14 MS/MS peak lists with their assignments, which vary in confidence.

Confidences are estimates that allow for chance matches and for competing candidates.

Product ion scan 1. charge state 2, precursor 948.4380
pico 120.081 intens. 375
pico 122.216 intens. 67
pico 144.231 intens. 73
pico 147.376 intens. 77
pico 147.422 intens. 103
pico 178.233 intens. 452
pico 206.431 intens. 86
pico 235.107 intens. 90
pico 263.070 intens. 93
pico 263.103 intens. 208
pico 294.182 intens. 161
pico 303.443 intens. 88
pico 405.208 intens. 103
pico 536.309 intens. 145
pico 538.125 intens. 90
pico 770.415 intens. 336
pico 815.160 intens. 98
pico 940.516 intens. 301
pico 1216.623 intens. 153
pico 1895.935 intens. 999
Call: FDN(deam)SNTEFGISFIEFK - low, 50% or FDNSN(deam)TEFGISFIEFK - low, 40%
Protein: Uncharacterized protein LOC113494674 (LOC113494674, A0A7E5VKN5)
Ion assignments (top candidate):
y2: 294.182
y4: 536.309
y6: 770.415
y8: 940.516
y10: 1216.623
b2: 263.103
a2: 235.107
F immonium: 120.081

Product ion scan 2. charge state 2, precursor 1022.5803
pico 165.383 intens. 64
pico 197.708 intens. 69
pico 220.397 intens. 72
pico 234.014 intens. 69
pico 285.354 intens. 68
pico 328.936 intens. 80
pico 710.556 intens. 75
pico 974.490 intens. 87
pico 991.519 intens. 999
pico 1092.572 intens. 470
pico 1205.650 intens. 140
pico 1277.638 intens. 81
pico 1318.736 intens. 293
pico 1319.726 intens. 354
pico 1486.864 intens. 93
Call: IISPNTVLLTPPSTAISYR via the M+1 peak - low, 60%
Ion assignments:
y9: 991.519
y10: 1092.572
y11: 1205.650
y12: 1318.736
y9-NH3: 974.490

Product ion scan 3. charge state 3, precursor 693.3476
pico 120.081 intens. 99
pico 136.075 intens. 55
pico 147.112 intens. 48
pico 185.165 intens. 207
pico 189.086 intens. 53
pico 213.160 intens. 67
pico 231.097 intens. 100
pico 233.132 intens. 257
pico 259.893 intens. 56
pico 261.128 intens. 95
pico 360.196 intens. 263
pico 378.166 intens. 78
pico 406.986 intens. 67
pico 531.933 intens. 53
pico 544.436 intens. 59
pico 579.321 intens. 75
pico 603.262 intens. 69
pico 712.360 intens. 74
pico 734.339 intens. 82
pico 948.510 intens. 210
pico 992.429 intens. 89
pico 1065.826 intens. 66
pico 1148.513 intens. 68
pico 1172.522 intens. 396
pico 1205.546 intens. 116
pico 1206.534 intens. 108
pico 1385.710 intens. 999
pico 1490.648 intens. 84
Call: M(ox)LVLLGEVGGVEEYHVC(cam)R via the M+2 peak - high, 90%
Modifications: oxidation on M1 and carbamidomethylation on C17 | Formula: C90H146N24O28S2 | Calculated mass: 2075.0180 Da | Protein: ATP-citrate synthase (LOC113505697, A0A7E5WTZ2)
Ion assignments:
y5: 734.339
y7: 992.429
y9: 1148.513
y10: 1205.546
y10 2+: 603.262
y13: 1490.648
b2: 261.128
b3: 360.196
a2: 233.132
Y immonium: 136.075

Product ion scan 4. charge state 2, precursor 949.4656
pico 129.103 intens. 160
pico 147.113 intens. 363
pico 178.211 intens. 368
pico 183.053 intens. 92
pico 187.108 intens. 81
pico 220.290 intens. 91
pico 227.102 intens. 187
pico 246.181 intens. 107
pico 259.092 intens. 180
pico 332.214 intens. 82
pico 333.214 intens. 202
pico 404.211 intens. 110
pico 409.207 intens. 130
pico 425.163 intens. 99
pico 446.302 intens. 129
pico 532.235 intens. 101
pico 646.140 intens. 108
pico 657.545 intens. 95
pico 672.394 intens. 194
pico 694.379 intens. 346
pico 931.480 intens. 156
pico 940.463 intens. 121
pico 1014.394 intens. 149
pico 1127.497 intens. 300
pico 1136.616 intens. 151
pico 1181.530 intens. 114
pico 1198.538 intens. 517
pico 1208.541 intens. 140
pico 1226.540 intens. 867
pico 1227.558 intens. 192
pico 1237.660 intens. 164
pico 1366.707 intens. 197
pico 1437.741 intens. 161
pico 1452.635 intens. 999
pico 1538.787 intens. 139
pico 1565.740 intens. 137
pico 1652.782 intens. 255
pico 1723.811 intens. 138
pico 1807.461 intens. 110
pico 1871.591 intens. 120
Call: EETTAETTEIVPEISVK and a sodium ion in place of a proton (+21.982 Da), position not fixed by the fragments - high, 90%
Protein: Uncharacterized protein LOC113497167 isoform X2 (LOC113497167, A0A7E5VVM4)
Ion assignments:
y1: 147.113
y2: 246.181
y3: 333.214
y4: 446.302
y6: 672.394
y10: 1136.616
y11: 1237.660
y12: 1366.707
y13: 1437.741
y14: 1538.787
b2: 259.092
b5: 532.235
b9: 1014.394
b11: 1226.540
b13: 1452.635
b14: 1565.740
y1-H2O: 129.103
b11-H2O: 1208.541
a11: 1198.538
p-H2O 2+: 940.463
int. SV: 187.108
int. PE: 227.102

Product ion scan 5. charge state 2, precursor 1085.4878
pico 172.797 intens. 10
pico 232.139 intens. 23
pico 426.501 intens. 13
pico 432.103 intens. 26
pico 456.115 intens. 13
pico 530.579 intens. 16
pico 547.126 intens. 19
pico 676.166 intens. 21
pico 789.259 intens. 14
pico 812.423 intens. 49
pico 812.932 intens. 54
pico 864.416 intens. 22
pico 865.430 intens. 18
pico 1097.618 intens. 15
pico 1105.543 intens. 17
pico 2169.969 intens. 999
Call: C(pyrocam)AGC(cam)DELIFTRPYTAAEGR - low, 40%
Ion assignments:
y2: 232.139
y8: 864.416
y14 2+: 812.423
b4: 432.103
b5: 547.126
b6: 676.166
p: 2169.969
y14 2+ 13C: 812.932

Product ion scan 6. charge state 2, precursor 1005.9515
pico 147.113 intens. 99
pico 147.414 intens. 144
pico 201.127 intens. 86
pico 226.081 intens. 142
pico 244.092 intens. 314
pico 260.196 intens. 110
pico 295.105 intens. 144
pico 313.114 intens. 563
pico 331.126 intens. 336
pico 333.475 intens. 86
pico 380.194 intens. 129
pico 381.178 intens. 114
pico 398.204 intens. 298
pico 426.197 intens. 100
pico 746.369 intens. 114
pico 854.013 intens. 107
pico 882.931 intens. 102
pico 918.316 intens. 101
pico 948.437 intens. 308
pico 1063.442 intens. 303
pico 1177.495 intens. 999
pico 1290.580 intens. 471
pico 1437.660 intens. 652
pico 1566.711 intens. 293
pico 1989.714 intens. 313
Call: ENSIEFLNDSDNENELK via the M+1 peak - very high, 99%
Modifications: none | Formula: C83H128N22O36 | Calculated mass: 2008.8862 Da | Protein: Rapamycin-insensitive companion of mTOR (LOC113494981, A0A7E5VM20)
Ion assignments:
y1: 147.113
y2: 260.196
y6: 746.369
y8: 948.437
y9: 1063.442
y10: 1177.495
y11: 1290.580
y12: 1437.660
y13: 1566.711
b2: 244.092
b3: 331.126
b2-H2O: 226.081
b3-H2O: 313.114
b4-H2O: 426.197

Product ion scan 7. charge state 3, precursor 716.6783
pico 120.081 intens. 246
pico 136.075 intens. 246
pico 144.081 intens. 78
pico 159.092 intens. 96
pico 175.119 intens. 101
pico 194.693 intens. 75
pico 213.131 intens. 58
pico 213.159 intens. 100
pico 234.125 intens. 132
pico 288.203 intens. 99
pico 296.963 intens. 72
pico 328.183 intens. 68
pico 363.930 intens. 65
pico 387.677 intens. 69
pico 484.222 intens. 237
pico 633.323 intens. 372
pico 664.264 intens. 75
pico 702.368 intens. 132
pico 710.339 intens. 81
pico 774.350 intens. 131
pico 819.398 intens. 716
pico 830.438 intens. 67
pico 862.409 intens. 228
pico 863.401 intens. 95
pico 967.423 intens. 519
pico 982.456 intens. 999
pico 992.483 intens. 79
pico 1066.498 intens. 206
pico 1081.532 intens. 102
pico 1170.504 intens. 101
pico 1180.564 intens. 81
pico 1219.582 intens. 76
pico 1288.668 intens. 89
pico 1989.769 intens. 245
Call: FPQHEDVNVVYWSEEIR via the M+1 peak - high, 90%
Modifications: none | Formula: C98H139N25O30 | Calculated mass: 2146.0120 Da
Ion assignments:
y1: 175.119
y2: 288.203
y5: 633.323
y6: 819.398
y7: 982.456
y8: 1081.532
b8: 967.423
b8 2+: 484.222
b9: 1066.498
p-H2O 3+: 710.339
F immonium: 120.081
Y immonium: 136.075
W immonium: 159.092

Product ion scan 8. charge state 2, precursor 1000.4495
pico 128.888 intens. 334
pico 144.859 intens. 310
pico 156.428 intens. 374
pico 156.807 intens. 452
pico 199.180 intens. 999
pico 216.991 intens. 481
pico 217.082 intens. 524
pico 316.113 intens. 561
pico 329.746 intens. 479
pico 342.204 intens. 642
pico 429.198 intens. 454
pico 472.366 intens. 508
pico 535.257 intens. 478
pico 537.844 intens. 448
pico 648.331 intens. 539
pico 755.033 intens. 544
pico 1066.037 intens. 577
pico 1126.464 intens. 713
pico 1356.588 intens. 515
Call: LIDEATTEM(ox)DSELC(cam)EVK via the M+1 peak - high, 90%
Modifications: oxidation on M9 and carbamidomethylation on C14 | Formula: C81H135N19O35S2 | Calculated mass: 1997.8809 Da | Protein: Transmembrane GTPase Marf (LOC113504448, A0A7E5WP95)
Ion assignments:
y4: 535.257
y5: 648.331
y9: 1126.464
y11: 1356.588
b3: 342.204
a2: 199.180
int. DEA: 316.113
int. IDEA: 429.198

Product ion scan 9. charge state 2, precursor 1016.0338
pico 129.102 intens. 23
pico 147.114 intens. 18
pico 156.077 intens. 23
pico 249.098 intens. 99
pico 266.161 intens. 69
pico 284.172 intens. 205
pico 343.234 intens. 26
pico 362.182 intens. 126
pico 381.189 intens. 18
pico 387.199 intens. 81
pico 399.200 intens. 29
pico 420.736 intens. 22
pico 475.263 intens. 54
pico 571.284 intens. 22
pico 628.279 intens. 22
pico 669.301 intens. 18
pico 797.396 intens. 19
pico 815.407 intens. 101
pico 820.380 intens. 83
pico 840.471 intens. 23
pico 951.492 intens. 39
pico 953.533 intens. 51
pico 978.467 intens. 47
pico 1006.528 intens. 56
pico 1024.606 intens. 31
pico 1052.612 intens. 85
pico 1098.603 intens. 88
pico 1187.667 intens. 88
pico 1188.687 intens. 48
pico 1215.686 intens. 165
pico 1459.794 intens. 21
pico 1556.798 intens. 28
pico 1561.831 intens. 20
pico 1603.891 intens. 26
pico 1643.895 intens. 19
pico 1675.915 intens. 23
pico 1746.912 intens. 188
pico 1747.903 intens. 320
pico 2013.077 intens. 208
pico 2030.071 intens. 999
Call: RTEPSVVAIVYPFTADHK via the M+1 peak - high, 90%
Modifications: none | Formula: C93H144N24O27 | Calculated mass: 2029.0633 Da | Protein: ATP-citrate synthase (LOC113505697, A0A7E5WTZ2)
Ion assignments:
y1: 147.114
y2: 284.172
y3: 399.200
y7: 815.407
y8: 978.467
y15: 1643.895
b3: 387.199
b5: 571.284
b8: 840.471
b9: 953.533
b10: 1052.612
b11: 1215.686
b13: 1459.794
b16: 1746.912
y1-H2O: 129.102
y2-H2O: 266.161
y3-H2O: 381.189
y7-H2O: 797.396
p-H2O 2+: 1006.528
p: 2030.071
int. PFTADH: 669.301
b16 13C: 1747.903

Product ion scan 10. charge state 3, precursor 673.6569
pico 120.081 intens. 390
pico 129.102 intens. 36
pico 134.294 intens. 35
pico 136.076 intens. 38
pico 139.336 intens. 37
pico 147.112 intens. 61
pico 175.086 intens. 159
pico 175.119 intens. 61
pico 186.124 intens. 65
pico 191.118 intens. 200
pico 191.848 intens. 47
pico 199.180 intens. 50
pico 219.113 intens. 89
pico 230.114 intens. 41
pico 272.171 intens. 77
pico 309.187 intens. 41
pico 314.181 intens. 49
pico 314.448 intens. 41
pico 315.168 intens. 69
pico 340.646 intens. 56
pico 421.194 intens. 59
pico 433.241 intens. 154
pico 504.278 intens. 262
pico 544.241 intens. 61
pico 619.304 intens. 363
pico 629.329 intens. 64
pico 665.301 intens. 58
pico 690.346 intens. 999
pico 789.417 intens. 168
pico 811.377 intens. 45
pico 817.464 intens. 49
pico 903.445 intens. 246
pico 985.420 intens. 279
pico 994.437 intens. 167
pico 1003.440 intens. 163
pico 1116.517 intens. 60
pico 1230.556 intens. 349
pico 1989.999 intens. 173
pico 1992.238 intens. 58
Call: FAW(ox)VGHDSSINVADATQGK - moderate, 70%
Ion assignments:
y1: 147.112
y4: 433.241
y5: 504.278
y6: 619.304
y7: 690.346
y8: 789.417
y9: 903.445
b2: 219.113
b3: 421.194
b9: 1003.440
b10: 1116.517
b11: 1230.556
y1-H2O: 129.102
y2-H2O: 186.124
y3-H2O: 314.181
y3-NH3: 315.168
b9-H2O: 985.420
a2: 191.118
int. TQ: 230.114
F immonium: 120.081

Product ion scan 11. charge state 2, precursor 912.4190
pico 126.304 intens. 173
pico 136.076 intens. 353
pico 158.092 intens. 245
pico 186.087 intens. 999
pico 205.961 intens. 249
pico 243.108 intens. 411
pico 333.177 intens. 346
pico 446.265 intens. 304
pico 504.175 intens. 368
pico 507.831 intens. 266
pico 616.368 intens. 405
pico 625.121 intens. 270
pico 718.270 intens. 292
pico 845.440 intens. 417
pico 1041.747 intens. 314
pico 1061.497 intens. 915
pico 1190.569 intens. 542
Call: NAGYDIESENN(deam)GIIDAK - high, 95%
Modifications: deamidation on N11 | Formula: C76H118N20O32 | Calculated mass: 1822.8221 Da | Protein: T-complex protein 1 subunit theta (LOC113498305, A0A7E5W0E1)
Ion assignments:
y3: 333.177
y4: 446.265
y6: 616.368
y8: 845.440
y10: 1061.497
y11: 1190.569
b2: 186.087
b3: 243.108
b5-NH3: 504.175
a2: 158.092
Y immonium: 136.076

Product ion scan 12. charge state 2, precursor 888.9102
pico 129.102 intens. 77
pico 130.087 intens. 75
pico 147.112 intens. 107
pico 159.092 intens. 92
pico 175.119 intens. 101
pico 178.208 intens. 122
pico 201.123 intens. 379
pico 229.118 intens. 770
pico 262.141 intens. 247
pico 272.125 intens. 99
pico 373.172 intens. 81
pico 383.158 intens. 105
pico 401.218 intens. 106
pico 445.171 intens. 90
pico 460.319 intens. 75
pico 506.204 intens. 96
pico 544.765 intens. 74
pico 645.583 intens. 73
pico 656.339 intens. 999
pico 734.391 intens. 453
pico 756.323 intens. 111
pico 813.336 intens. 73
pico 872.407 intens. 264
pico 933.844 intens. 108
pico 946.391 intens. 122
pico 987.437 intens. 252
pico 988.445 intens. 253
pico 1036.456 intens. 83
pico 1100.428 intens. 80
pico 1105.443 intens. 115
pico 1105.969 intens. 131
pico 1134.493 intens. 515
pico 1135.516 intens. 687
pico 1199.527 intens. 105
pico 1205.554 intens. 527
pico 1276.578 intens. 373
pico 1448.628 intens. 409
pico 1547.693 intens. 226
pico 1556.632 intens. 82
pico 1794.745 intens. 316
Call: VEVGDAAFDTDGPTPER via the M+1 peak - very high, 99%
Modifications: none | Formula: C75H114N20O30 | Calculated mass: 1774.8010 Da | Protein: Fibronectin type-III domain-containing protein 3a isoform X1 (LOC113501482, A0A7E5WE53)
Ion assignments:
y1: 175.119
y3: 401.218
y6: 656.339
y8: 872.407
y9: 987.437
y10: 1134.493
y11: 1205.554
y12: 1276.578
y14: 1448.628
y15: 1547.693
b2: 229.118
a2: 201.123
int. VGD: 272.125
y9 13C: 988.445

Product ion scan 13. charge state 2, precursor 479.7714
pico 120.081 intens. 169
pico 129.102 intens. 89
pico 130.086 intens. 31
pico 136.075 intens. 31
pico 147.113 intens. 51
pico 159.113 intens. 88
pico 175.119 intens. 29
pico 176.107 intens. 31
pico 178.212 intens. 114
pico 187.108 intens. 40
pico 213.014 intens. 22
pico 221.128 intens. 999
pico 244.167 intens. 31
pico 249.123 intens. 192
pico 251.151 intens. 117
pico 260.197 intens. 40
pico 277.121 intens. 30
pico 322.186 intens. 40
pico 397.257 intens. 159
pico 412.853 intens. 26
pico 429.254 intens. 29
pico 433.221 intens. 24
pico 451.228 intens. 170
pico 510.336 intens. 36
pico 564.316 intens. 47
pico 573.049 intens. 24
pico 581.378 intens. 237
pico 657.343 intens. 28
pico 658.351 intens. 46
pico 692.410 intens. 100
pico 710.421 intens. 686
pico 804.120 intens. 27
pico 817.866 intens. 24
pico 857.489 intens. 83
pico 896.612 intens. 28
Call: TFEALHLK - very high, 99%
Modifications: none | Formula: C45H71N11O12 | Calculated mass: 957.5284 Da
Ion assignments:
y1: 147.113
y2: 260.197
y3: 397.257
y4: 510.336
y5: 581.378
y6: 710.421
y7: 857.489
b2: 249.123
y1-H2O: 129.102
y1-NH3: 130.086
y6-H2O: 692.410
a2: 221.128
int. LH: 251.151
int. FE: 277.121
int. ALH: 322.186
int. EALH: 451.228
F immonium: 120.081

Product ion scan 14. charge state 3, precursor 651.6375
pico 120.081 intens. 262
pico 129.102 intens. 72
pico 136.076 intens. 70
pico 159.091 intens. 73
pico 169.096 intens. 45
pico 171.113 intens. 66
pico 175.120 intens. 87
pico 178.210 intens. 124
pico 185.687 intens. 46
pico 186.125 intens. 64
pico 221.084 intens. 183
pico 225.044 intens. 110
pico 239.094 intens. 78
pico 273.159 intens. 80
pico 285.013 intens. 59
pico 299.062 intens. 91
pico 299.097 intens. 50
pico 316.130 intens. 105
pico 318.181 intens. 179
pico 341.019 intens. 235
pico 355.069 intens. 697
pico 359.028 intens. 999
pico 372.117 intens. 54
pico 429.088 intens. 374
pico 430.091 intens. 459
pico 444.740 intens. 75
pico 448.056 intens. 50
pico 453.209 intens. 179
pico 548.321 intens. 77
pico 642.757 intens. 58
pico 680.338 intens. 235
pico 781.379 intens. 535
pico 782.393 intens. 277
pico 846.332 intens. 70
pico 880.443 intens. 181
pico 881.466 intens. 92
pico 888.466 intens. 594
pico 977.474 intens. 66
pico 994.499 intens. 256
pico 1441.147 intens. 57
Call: WEAEN(deam)GSALNVTNIYDR - high, 90%
Modifications: deamidation on N5 | Formula: C84H125N23O31 | Calculated mass: 1951.8912 Da
Ion assignments:
y1: 175.120
y3: 453.209
y5: 680.338
y6: 781.379
y7: 880.443
y8: 994.499
b2: 316.130
b8: 846.332
y8-NH3: 977.474
Y immonium: 136.076
W immonium: 159.091

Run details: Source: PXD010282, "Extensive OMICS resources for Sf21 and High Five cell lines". The study's record names Spodoptera frugiperda and Trichoplusia ni. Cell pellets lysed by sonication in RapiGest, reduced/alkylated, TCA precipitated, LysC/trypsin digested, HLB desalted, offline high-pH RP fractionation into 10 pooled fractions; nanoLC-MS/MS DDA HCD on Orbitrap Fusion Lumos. Cleaved with trypsin. Fragment m/z values are singly charged equivalents where a charge could be assigned, and as recorded otherwise.